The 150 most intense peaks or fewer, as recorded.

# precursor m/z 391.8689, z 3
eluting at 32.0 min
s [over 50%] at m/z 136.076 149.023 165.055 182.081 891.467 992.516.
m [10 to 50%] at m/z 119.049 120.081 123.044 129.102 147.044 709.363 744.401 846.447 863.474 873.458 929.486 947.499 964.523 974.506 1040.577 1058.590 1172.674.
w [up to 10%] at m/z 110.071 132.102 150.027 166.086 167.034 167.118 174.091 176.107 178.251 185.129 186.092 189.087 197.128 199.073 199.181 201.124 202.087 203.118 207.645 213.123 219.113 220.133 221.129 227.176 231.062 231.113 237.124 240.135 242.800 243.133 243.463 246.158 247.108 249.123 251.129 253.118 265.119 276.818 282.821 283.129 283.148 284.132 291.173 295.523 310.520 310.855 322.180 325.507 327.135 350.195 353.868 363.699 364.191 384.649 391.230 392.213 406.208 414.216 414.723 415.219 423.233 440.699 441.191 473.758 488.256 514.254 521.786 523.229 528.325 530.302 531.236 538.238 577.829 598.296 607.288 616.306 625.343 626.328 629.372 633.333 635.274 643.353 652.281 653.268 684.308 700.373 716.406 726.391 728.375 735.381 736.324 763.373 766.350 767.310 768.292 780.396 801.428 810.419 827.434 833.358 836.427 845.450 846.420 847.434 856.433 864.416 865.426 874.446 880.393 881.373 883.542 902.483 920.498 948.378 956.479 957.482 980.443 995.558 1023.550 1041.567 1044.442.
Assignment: KKRDDTFTY
P(correct): 99%
Mods: none
Formula: C52H80N14O17
Precursor error: +1.9 ppm
Share of listed intensity explained: 49%
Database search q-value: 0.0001
From protein: Pleckstrin homology domain-containing family G member 1 (PLEKHG1, Q9ULL1)
Peak labels: 120.081 = imm. F, 129.102 = b2++, 136.076 = imm. Y, 182.081 = y1, 221.129 = int TF-CO, 231.062 = int DD, 231.113 = int TF-H2O, 249.123 = int TF, 265.119 = y2-H2O, 283.129 = y2, 284.132 = y2 iso1, 322.180 = b5++, 363.699 = b6-H2O++, 364.191 = b6-NH3++, 528.325 = b4, 625.343 = b5-H2O, 626.328 = b5-NH3, 643.353 = b5, 716.406 = a6, 726.391 = b6-H2O, 744.401 = b6, 863.474 = a7, 873.458 = b7-H2O, 874.446 = b7-NH3, 891.467 = b7, 964.523 = a8, 974.506 = b8-H2O, 992.516 = b8

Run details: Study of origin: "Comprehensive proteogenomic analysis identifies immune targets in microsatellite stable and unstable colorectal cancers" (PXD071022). Organism of origin: Homo sapiens. The sample: material: primary tumor tissue (colon); clinical group: colorectal adenocarcinoma; extract: HLA class I peptides (W6/32 immunoprecipitation). No enzymatic digestion preceded the measurement of these peptides. For these measurements the instrument was Orbitrap Ascend.